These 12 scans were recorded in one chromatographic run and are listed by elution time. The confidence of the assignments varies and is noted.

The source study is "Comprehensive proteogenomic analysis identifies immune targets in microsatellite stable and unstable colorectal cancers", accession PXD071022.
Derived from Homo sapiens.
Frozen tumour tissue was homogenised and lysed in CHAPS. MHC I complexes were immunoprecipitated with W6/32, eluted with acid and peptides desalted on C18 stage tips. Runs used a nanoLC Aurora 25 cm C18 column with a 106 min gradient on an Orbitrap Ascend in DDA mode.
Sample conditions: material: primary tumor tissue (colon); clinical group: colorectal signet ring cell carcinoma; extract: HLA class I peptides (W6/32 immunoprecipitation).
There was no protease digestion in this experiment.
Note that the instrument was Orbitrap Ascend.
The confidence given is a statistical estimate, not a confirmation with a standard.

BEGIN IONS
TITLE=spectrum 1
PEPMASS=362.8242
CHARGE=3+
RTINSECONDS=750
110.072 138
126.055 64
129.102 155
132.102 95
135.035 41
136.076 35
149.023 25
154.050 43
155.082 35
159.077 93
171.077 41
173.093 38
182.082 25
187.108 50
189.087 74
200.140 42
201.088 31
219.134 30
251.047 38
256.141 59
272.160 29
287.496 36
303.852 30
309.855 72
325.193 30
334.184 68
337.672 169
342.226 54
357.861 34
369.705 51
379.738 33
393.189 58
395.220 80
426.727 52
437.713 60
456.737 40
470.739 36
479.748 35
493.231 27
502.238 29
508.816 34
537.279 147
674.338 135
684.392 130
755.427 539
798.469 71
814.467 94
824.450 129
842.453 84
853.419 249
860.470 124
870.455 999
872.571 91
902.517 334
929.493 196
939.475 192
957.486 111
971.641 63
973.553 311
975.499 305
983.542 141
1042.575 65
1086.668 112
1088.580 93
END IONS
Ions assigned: none
Call: not identified

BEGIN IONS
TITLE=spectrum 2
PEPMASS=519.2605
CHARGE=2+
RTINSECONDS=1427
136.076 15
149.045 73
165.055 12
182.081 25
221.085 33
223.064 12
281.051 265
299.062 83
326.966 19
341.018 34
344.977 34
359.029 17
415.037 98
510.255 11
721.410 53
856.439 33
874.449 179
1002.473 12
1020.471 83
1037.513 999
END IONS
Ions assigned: {"182.081": "y1", "721.410": "y5", "856.439": "b7", "510.255": "precursor-18^2", "1037.513": "precursor", "136.076": "immonium Y"}
Call: NSDRNIRY, more likely than not

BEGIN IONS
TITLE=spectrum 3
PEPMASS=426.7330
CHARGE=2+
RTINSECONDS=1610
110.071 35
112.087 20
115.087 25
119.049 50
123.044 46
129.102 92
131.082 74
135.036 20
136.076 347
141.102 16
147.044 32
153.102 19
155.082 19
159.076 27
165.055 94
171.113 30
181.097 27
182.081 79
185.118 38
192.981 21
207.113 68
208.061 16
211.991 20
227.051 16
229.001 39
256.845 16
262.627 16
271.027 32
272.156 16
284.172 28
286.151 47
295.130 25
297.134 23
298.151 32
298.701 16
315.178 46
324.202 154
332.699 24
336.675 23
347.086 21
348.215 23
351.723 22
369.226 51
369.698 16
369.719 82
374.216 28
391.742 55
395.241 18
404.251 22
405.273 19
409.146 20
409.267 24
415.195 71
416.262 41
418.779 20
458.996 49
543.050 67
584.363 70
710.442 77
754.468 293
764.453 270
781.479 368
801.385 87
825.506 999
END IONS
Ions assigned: none
Call: not identified

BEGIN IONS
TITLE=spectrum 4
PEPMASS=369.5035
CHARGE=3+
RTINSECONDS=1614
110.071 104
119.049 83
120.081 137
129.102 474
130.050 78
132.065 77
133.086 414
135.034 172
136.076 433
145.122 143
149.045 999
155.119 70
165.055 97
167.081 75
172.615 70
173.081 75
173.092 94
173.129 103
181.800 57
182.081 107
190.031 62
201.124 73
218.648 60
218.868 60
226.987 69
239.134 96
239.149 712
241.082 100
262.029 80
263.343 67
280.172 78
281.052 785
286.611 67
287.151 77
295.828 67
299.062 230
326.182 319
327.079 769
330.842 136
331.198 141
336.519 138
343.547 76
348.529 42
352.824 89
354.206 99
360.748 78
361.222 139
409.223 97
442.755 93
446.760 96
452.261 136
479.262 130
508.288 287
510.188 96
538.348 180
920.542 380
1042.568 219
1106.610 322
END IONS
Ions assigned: none
Call: no confident match

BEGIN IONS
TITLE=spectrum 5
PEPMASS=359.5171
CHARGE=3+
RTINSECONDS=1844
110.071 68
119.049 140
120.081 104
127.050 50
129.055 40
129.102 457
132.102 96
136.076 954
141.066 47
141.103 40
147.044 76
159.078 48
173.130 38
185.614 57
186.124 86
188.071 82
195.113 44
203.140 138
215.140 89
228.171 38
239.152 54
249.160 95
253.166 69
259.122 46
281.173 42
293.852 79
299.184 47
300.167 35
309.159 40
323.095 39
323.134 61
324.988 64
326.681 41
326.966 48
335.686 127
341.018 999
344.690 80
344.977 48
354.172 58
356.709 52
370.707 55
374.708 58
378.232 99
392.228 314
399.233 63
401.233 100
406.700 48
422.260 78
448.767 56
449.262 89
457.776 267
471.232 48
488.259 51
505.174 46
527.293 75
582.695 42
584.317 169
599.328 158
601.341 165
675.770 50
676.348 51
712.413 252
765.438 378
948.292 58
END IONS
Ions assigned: none
Call: unassigned

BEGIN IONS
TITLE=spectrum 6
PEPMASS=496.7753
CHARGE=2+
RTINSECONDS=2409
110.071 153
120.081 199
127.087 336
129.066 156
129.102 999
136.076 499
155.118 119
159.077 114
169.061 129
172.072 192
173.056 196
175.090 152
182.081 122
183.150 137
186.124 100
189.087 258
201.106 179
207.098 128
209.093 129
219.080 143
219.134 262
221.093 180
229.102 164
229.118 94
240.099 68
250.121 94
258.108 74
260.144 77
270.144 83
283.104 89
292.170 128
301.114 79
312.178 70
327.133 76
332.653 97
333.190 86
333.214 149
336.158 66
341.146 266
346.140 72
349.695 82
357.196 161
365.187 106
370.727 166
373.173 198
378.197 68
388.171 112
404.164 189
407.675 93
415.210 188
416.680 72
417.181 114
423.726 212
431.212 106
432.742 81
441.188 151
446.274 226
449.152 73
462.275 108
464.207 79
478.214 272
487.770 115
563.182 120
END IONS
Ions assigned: none
Call: no peptide assigned

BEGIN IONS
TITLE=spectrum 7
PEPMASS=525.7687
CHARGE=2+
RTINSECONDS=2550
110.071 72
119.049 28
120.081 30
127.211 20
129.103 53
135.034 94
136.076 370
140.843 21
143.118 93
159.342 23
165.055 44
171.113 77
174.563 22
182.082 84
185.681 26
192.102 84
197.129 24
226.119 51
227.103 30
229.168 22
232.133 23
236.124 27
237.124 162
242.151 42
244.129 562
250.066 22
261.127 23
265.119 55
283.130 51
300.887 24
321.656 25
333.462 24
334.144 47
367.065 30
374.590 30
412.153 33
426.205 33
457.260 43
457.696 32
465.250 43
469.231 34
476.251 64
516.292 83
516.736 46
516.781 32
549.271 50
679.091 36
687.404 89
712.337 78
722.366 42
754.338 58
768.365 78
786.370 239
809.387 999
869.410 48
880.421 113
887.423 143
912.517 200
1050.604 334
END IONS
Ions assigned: {"334.144": "y3", "549.271": "y5", "712.337": "y6", "809.387": "y7", "880.421": "y8", "171.113": "b2", "242.151": "b3", "143.118": "a2", "476.251": "int. PYSK", "136.076": "immonium Y"}
Call: VAAPYSKPSM, highly likely
Mods: none | Bond coverage: 5 of 9 | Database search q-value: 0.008 | Order not shown by the fragments: V1-A2, S6-K7, P8-M10

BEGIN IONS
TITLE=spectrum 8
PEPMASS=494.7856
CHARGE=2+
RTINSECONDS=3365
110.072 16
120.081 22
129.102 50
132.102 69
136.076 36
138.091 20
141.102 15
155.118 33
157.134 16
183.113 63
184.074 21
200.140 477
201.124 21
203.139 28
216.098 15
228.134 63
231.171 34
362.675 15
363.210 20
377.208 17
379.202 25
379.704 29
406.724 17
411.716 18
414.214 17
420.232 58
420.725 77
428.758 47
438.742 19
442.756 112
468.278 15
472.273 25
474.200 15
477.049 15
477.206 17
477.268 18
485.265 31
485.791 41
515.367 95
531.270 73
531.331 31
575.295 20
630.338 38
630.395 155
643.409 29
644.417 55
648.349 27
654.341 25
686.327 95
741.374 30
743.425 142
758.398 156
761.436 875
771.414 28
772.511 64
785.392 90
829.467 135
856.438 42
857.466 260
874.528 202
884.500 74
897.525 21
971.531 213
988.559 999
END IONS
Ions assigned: {"132.102": "y1", "231.171": "y2", "515.367": "y4", "630.395": "y5", "761.436": "y6", "228.134": "b2", "474.200": "b4", "758.398": "b6", "379.704": "b6^2", "857.466": "b7", "743.425": "y6-18", "428.758": "y7-18^2", "741.374": "b6-17", "420.232": "b7-18^2", "420.725": "b7-17^2", "200.140": "a2", "829.467": "a7", "988.559": "precursor", "531.270": "int. MDRK"}
Call: NLMDRKVL, highly likely
Mods: none | Bond coverage: 5 of 7 | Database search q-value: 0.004 | Order not shown by the fragments: N1-L2, R5-K6

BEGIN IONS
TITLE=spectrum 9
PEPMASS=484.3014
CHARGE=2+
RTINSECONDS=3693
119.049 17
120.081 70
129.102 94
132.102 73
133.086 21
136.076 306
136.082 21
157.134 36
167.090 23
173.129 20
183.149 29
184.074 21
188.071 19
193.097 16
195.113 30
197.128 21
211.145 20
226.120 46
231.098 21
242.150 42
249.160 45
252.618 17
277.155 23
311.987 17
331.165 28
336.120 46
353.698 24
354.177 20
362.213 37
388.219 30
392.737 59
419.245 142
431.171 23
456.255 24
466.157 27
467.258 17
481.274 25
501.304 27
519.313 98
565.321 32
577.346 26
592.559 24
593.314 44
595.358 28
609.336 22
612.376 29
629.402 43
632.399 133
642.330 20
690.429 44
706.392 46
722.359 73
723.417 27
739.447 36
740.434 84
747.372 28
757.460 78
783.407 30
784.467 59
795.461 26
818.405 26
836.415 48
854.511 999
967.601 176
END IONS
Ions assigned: {"132.102": "y1", "629.402": "y5", "757.460": "y6", "854.511": "y7", "211.145": "b2", "467.258": "b4", "595.358": "b5", "242.150": "y2-18", "612.376": "y5-17", "740.434": "y6-17", "419.245": "y7-17^2", "577.346": "b5-18", "690.429": "b6-18", "183.149": "a2", "967.601": "precursor", "226.120": "int. PQ", "354.177": "int. PQQ", "723.417": "int. PQQKLQ"}
Call: LPQQKLQL, almost certain
Mods: none | Bond coverage: 6 of 7 | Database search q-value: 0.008 | Order not shown by the fragments: L6-Q7

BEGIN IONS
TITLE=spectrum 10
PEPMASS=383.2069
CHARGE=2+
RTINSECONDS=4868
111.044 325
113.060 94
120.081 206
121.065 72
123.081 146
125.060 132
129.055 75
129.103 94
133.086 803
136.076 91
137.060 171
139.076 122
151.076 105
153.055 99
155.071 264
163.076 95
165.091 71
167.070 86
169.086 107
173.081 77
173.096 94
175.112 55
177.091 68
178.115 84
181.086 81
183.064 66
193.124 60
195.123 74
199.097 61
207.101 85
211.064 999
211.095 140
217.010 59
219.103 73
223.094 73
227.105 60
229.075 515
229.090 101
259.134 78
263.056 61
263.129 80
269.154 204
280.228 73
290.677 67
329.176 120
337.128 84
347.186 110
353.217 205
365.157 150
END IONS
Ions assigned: none
Call: no reliable match

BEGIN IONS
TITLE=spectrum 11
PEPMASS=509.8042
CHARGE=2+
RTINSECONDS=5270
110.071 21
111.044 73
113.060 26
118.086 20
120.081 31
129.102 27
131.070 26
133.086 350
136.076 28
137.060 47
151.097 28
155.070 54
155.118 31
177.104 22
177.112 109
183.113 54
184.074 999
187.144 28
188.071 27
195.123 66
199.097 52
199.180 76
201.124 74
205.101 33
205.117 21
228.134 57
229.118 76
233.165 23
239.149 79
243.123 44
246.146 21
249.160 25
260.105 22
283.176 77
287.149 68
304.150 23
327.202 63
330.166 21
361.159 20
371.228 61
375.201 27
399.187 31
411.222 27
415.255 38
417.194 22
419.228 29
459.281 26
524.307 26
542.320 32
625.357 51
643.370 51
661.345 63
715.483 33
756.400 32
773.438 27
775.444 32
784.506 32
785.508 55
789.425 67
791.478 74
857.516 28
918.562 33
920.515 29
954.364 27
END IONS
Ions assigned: none
Call: unidentified

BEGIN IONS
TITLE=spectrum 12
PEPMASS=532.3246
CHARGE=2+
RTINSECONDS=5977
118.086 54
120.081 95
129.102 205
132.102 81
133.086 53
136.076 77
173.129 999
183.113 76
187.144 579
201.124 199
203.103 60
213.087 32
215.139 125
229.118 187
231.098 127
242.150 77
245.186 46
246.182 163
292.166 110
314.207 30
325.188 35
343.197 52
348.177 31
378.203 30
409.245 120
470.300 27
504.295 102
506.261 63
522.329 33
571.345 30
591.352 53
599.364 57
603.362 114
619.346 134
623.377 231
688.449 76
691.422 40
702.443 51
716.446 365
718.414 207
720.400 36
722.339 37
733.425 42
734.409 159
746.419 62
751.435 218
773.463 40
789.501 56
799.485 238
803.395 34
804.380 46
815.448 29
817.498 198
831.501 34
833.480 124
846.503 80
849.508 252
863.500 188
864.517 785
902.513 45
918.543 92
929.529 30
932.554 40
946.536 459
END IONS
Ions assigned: {"132.102": "y1", "702.443": "y6", "849.508": "y7", "215.139": "b2", "591.352": "b5", "720.400": "b6", "833.480": "b7", "932.554": "b8", "831.501": "y7-18", "187.144": "a2", "120.081": "immonium F"}
Call: TLFTKELVL, highly likely
Mods: none | Bond coverage: 6 of 8 | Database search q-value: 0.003 | Order not shown by the fragments: T1-L2, T4-K5
Looks chimeric with: SLFRVITEV [z=2] - y1 118.086, b2 201.124, y3 348.177, b4 504.295, b5 603.362, b6 716.446, b7 817.498, y7 863.500, b8 946.536